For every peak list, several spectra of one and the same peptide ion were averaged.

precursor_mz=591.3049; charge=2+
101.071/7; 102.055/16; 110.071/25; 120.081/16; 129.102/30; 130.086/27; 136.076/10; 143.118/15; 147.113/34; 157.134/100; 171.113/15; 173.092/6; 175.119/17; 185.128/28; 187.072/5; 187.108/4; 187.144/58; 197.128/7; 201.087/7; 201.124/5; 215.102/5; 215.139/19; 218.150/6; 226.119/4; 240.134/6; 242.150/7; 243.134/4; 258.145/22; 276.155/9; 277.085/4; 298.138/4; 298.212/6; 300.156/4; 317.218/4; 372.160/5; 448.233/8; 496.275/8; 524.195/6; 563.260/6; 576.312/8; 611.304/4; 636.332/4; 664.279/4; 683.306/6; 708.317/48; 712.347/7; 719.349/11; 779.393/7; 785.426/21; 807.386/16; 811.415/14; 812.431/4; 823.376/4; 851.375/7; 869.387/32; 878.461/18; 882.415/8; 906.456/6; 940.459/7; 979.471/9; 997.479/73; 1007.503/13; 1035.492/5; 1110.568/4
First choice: AIGEVTDVVEK and a sodium ion in place of a proton (+21.982 Da), position not fixed by the fragments
Reliability: confident, 99%
Explained peaks: 157.134 = a2, 997.479 = y9, 708.317 = b7, 147.113 = y1, 129.102 = y1-H2O, 185.128 = b2, 130.086 = y1-NH3, 258.145 = y2-H2O, 878.461 = a9, 102.055 = E immonium, 807.386 = b8, 171.113 = int(IG), 143.118 = int(IG-CO), 811.415 = y7, 1007.503 = a10, 979.471 = y9-H2O, 276.155 = y2, 712.347 = y6, 940.459 = y8, 779.393 = a8, 242.150 = b3, 906.456 = b9, 187.072 = int(GE), 201.124 = int(VT), 1035.492 = b10, 812.431 = y7+i, 1110.568 = y10, 611.304 = y5, 300.156 = int(IGE)

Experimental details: Sample from Escherichia coli. Method used for fragmentation: HCD.